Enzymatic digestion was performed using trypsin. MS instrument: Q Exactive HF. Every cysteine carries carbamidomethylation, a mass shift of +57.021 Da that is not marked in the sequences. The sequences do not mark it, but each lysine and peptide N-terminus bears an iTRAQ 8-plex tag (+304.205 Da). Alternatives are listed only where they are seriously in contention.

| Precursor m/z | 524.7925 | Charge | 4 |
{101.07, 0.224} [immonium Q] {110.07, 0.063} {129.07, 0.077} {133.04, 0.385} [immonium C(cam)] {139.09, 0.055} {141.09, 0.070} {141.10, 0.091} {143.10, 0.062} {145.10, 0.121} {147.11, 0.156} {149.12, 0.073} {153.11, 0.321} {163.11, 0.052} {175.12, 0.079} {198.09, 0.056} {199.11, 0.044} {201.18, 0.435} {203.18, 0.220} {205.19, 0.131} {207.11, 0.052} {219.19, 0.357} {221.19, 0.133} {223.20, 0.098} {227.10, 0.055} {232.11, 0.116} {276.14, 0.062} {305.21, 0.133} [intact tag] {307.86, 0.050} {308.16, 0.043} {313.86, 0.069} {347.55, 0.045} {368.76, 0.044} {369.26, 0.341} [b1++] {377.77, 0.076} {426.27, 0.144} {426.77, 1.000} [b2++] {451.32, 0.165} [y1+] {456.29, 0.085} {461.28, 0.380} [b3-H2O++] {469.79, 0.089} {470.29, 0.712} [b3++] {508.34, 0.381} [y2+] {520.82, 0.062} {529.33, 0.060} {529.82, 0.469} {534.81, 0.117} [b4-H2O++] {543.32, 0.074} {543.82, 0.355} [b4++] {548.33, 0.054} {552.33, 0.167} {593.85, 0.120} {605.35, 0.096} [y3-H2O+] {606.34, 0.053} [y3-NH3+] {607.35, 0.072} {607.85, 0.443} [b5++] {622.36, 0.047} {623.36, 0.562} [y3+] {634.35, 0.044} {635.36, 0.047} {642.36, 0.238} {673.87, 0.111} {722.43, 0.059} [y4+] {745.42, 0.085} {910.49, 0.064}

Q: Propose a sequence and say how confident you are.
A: {"KDSFQCVN(deam)GK": 0.99}

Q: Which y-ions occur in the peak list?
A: y1, y2, y3 and y4.